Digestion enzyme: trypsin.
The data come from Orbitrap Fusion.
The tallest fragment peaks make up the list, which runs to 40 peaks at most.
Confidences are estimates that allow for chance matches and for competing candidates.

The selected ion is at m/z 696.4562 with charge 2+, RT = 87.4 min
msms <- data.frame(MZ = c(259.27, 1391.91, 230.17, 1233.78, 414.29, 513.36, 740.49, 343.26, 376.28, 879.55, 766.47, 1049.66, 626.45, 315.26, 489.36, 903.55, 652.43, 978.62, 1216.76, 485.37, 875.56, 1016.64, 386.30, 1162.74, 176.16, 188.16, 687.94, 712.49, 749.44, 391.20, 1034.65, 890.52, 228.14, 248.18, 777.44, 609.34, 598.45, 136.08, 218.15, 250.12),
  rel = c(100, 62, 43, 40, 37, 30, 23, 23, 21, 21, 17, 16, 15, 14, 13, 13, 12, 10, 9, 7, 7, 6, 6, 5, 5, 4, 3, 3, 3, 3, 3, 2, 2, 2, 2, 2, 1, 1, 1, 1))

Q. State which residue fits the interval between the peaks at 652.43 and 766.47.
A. A gap of 114.04 fits asparagine (N), residue mass 114.04.

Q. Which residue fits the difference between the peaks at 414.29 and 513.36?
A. Spacing 99.07 -> valine (V), residue mass 99.07.

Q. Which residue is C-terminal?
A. K (lysine).

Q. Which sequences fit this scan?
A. [+229.1629]-LAVLNYLK[+229.1629] 0.99

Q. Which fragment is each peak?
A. 136.08 = imm(Y); 228.14 = internal LN; 230.17 = cleaved tag; 315.26 = a1; 343.26 = b1; 376.28 = y1; 386.30 = a2; 391.20 = internal LNY; 414.29 = b2; 485.37 = a3; 489.36 = y2; 513.36 = b3; 598.45 = a4; 626.45 = b4; 652.43 = y3; 687.94 = precursor-NH3 2+; 712.49 = a5; 740.49 = b5; 749.44 = y4-NH3; 766.47 = y4; 875.56 = a6; 879.55 = y5; 903.55 = b6; 978.62 = y6; 1016.64 = b7; 1049.66 = y7; 1391.91 = precursor

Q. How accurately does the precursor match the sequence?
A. A theoretical m/z of 696.4550 puts the error at +1.8 ppm.

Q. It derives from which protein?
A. L-cystine-binding protein TcyA (tcyA, P42199), residues 200 to 207.

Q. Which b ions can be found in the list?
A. b1, b2, b3, b4, b5, b6 and b7.

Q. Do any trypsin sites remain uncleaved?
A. No missed sites.